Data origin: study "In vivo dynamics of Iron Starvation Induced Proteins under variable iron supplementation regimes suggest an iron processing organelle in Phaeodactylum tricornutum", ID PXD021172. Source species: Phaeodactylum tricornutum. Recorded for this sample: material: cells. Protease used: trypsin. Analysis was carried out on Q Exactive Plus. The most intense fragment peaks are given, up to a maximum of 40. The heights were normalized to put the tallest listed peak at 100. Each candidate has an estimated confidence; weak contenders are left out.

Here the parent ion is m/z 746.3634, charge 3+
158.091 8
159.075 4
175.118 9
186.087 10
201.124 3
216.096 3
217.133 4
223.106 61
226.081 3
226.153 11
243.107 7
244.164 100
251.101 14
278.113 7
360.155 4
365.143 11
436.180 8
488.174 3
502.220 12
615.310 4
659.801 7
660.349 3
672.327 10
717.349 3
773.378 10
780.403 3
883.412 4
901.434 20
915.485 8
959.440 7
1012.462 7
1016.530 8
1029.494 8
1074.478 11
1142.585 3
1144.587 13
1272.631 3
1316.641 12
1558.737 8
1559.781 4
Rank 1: SYNANQSSLQGATGLGGSGKDPK (prob. 0.90)
Mods: none
Elemental formula: C92H149N29O36
Calculated mass: 2236.0720 Da
Mass error: -1.6 ppm
Explained intensity: 65%
Cleavages seen: 9 of 22
Source protein: K Homology domain-containing protein (PHATRDRAFT_44729, B7FVF4)
Species: Phaeodactylum tricornutum
Neutral mass: 2236.068 Da
Residues the ladder does not order: N5-Q6, S7-Q10, G11-A12, G14-D21, P22-K23
Matched peaks: 158.091 [NA-CO internal]; 159.075 [TG internal]; 186.087 [NA internal]; 201.124 [SL internal]; 216.096 [QS internal]; 223.106 [a2]; 226.153 [y2-H2O]; 243.107 [NQ internal]; 244.164 [y2]; 251.101 [b2]; 278.113 [YN internal]; 365.143 [b3]; 436.180 [b4]; 717.349 [y22 3+]; 780.403 [y17 2+]; 915.485 [y10]; 1016.530 [y11]; 1144.587 [y13]; 1559.781 [y17]